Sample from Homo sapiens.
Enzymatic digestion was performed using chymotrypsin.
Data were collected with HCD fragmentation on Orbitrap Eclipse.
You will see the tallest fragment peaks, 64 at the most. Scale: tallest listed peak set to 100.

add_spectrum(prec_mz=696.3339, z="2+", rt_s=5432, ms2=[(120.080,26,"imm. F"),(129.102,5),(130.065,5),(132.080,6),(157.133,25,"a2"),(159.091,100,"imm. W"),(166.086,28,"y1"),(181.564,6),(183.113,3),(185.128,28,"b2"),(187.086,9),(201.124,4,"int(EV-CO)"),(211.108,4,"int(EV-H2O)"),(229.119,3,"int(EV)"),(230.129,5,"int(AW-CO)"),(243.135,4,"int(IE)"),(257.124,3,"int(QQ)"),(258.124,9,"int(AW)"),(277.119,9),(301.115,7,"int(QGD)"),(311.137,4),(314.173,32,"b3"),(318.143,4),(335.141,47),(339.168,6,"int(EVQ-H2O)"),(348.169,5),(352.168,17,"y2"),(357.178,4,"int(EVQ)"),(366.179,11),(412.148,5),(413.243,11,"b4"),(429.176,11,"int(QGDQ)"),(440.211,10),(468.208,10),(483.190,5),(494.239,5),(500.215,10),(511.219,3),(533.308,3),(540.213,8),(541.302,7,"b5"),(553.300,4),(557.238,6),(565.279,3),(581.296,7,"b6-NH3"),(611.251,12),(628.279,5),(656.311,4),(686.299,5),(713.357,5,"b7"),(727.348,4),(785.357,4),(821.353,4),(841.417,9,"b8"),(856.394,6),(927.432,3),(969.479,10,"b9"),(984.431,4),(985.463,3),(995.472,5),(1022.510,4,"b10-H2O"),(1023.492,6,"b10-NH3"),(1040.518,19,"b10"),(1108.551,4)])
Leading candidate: AIEVQGDQQAWF (0.99)
Intensity explained: 61%; Cleavages seen: 9 of 11; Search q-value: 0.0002